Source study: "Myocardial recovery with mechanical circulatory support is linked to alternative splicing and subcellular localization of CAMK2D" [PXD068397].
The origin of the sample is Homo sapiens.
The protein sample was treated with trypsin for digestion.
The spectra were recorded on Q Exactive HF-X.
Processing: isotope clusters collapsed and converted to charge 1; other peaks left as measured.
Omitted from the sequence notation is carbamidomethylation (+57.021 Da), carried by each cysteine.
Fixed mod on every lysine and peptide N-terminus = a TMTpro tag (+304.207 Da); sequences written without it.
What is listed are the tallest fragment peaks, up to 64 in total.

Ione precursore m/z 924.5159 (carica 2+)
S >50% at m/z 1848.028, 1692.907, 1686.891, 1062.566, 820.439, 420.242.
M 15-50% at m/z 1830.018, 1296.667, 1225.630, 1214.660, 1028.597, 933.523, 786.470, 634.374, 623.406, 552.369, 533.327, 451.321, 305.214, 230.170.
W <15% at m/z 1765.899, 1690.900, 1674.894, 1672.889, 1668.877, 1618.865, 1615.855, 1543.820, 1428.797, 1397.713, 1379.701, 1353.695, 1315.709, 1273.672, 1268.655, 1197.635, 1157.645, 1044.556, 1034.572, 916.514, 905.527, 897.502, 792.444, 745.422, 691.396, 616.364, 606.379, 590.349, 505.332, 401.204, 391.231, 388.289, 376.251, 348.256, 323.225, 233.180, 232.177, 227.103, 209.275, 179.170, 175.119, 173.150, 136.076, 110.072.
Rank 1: DLTGELEYATK
Conf.: 99%
Other candidates: n/a
Molecular formula: C70[13C]14H136N14[15N]4O27
Theoretical neutral mass: 1847.0173 Da
Mass error: -0.1 ppm
Intensity explained: 68%
Backbone bonds with an ion: 10 of 10
Protein: PITH domain-containing protein 1 (PITHD1, Q9GZP4)
Position in protein: 132-142
Residues the ladder does not order: none
Annotated peaks: y1 at 451.32 | y2 at 552.37 | y3 at 623.41 | y4 at 786.47 | y6 at 1028.60 | y7 at 1157.65 | y8 at 1214.66 | y9 at 1315.71 | y10 at 1428.80 | b1 at 420.24 | b2 at 533.33 | b3 at 634.37 | b4 at 691.40 | b5 at 820.44 | b6 at 933.52 | b7 at 1062.57 | b8 at 1225.63 | b9 at 1296.67 | b10 at 1397.71 | y5-H2O at 897.50 | y8-NH3 at 1197.64 | b3-H2O at 616.36 | b7-H2O at 1044.56 | b10-H2O at 1379.70 | a2 at 505.33 | a3 at 606.38 | a5 at 792.44 | a6 at 905.53 | a7 at 1034.57 | precursor at 1848.03 | int LTGE at 401.20 | imm. Y at 136.08 | intact tag at 305.21